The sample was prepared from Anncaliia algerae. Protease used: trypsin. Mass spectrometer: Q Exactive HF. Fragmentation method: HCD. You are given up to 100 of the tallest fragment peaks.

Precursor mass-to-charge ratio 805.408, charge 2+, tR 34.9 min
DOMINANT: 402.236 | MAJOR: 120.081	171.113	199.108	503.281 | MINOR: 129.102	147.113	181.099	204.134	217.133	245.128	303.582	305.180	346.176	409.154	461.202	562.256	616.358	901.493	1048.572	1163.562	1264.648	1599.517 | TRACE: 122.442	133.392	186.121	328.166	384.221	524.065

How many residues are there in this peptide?
15 residues long.

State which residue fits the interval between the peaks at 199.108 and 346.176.
Observed difference: 147.068. Matching residue: phenylalanine (F). Residue mass: 147.068.

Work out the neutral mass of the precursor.
That works out to 1608.801 Da: (m/z − 1.00728) × 2.

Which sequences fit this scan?
TPFTDFGEVITPTGK (confident)

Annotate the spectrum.
120.081: immonium F | 129.102: y(1)-H2O+ | 147.113: y(1)+ | 171.113: a(2)+ | 181.099: b(2)-H2O+ | 199.108: b(2)+ | 204.134: y(2)+ | 217.133: int(PF-CO) | 245.128: int(PF) | 305.180: y(3)+ | 328.166: b(3)-H2O+ | 346.176: b(3)+ | 384.221: y(4)-H2O+ | 402.236: y(4)+ | 461.202: int(PFTD) | 503.281: y(5)+ | 562.256: b(5)+ | 616.358: y(6)+ | 901.493: y(9)+ | 1048.572: y(10)+ | 1264.648: y(12)+

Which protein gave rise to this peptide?
AMP-dependent synthetase/ligase domain-containing protein (H312_00407, A0A059F4M4), residues 580 to 594.

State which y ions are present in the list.
y1, y2, y3, y4, y5, y6, y9, y10 and y12.

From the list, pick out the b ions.
b2, b3 and b5.